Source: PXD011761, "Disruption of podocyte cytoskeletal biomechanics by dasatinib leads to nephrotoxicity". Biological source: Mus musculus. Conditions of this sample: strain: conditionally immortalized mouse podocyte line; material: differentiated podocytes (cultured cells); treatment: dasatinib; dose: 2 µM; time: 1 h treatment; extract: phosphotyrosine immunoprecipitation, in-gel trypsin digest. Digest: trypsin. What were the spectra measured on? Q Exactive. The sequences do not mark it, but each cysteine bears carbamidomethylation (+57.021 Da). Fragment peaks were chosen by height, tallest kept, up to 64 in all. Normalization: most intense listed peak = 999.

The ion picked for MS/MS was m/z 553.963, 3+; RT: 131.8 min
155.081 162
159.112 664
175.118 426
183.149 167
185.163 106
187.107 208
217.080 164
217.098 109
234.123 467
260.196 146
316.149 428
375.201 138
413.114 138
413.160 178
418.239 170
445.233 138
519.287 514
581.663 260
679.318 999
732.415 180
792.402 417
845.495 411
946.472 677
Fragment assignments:
mz,ion
155.081,int GP
159.112,a2
175.118,y1
187.107,b2
217.080,int TD
316.149,int VTD
418.239,y4
445.233,y8^2
519.287,y5
679.318,y6
792.402,y7
946.472,y9
Putative peptide: SVTDVVIGPLCTSVGR
Posterior probability: 99%
Mods: only the fixed ones
Theoretical neutral mass: 1658.8662 Da
Bonds covered: 8 of 15
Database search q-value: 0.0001
Order not shown by the fragments: S1-V2, T3-I7, S13-G15